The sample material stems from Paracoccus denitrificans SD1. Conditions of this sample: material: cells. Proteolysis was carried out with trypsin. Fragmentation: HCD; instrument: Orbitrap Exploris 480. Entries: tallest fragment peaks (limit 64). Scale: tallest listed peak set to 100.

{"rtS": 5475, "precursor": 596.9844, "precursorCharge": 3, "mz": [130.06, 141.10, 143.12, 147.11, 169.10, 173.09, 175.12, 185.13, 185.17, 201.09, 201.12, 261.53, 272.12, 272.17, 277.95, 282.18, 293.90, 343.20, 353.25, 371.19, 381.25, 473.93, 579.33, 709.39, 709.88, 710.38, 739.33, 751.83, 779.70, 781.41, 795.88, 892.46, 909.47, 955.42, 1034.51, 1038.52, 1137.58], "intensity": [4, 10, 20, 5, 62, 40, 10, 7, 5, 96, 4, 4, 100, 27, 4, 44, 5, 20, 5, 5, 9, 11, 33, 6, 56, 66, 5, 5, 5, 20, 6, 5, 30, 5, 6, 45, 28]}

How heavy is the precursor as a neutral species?
1787.931 Da, from (m/z − 1.00728) × 3.

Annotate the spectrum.
175.12 -> y_1 +R, 272.17 -> y_2 +P, 579.33 -> y_5 +GHL, 710.38 -> y_6 +M, 781.41 -> y_7 +A, 909.47 -> y_8 +Q, 1038.52 -> y_9 +E, 1137.58 -> y_10 +V, 709.88 -> y_13(2+) +PAI, 201.09 -> b_2 +AE, 272.12 -> b_3 +A, 371.19 -> b_4 +V, 173.09 -> a_2, 343.20 -> a_4, 141.10 -> PA-CO internal, 169.10 -> PA internal, 185.13 -> AI internal, 282.18 -> PAI internal, 381.25 -> VPAI internal

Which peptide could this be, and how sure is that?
{"AEAVPAIVEQAMGHLPR": "99%"}

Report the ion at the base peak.
m/z 272.12 is assigned as b_3, that is, the first 3 residues (AEA), charge 1+.

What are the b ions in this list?
b2, b3 and b4.

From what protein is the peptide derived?
CoA-binding domain protein (Pden_3824, A1B8P6), residues 94 to 110.

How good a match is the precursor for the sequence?
Theory gives m/z 596.9857; the error is then -2.2 ppm.